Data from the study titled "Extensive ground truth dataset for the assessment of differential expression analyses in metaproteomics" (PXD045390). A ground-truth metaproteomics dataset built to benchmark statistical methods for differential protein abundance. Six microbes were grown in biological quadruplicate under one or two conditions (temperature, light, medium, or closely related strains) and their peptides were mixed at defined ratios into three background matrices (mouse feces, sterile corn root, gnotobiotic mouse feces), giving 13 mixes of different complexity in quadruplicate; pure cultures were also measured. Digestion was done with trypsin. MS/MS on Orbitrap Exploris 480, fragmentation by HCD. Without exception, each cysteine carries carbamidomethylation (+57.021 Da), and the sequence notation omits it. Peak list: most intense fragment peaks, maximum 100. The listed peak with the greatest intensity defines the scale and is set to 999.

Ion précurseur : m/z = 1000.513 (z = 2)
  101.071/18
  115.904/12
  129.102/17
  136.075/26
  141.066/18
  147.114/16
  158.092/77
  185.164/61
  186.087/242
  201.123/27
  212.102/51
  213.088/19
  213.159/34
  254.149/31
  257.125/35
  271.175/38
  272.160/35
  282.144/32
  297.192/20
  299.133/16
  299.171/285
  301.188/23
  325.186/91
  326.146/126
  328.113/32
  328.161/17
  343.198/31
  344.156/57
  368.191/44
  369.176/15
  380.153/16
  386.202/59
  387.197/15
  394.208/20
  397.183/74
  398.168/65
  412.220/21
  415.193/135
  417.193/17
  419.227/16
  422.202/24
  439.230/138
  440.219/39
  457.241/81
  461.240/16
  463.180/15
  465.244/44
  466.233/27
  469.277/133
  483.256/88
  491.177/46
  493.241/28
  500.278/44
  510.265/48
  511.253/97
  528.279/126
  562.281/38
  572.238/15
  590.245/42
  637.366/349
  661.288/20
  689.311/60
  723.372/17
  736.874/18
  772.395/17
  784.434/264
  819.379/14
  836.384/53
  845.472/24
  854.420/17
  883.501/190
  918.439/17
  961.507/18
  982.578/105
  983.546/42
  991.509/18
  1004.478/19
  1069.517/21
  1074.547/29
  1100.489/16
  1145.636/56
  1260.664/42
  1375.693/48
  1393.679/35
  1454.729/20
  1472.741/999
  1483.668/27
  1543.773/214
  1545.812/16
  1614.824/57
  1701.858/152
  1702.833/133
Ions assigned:
- 129.10: y1-H2O
- 136.08: Y immonium
- 147.11: y1
- 158.09: a2
- 186.09: b2
- 201.12: int IS
- 213.09: int PD
- 254.15: int AIS-H2O
- 271.18: a3
- 272.16: int AIS
- 282.14: b3-NH3
- 299.17: b3
- 301.19: y3
- 328.11: int PDD
- 343.20: int AISA
- 368.19: b4-H2O
- 369.18: b4-NH3
- 386.20: b4
- 394.21: int PAPAG
- 439.23: b5-H2O
- 440.22: b5-NH3
- 457.24: b5
- 469.28: y5
- 491.18: int PDDY
- 510.27: b6-H2O
- 511.25: b6-NH3
- 528.28: b6
- 590.25: int PDDYV
- 637.37: y7
- 689.31: int PDDYVV
- 736.87: y14^2
- 772.40: y15^2
- 784.43: y8
- 883.50: y9
- 982.58: y10
- 991.51: p-H2O^2
- 1100.49: b11-NH3
- 1145.64: y11
- 1260.66: y12
- 1375.69: y13
- 1454.73: y14-H2O
- 1472.74: y14
- 1543.77: y15
- 1614.82: y16
- 1701.86: y17
Possible identities: {"NAISAAPDDYVVFPAPAGPK": "99%"}
Theoretical neutral mass: 1999.0051 Da; Explained intensity: 72%; Neutral mass: 1999.011 Da